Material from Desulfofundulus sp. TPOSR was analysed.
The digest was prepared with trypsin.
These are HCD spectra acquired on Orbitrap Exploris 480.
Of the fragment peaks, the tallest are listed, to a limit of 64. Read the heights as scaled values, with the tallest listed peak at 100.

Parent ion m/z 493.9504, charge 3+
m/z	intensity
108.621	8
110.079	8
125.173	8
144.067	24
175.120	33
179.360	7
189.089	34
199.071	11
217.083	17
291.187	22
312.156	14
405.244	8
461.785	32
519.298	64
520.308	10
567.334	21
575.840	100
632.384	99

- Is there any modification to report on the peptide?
  Negative.

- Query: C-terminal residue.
  Arginine, R.

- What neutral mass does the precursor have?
  Taking the proton mass 1.00728 off the m/z and then multiplying by 3 gives 1478.829 Da.

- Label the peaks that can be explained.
  175.120,y(1)
189.089,a(2)
199.071,b(2)-H2O
217.083,b(2)
291.187,y(4)++
312.156,b(3)-H2O
405.244,y(6)++
461.785,y(7)++
519.298,y(8)++
567.334,y(9)-NH3++
575.840,y(9)++
632.384,y(10)++

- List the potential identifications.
  DTLLDILDRLHR
Est. probability: 0.99
Competing matches: none

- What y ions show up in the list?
  y1, y4, y6, y7, y8, y9 and y10.

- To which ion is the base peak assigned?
  m/z 575.840 is labelled y(9)++, which refers to the last 9 residues (LDILDRLHR), charge 2+.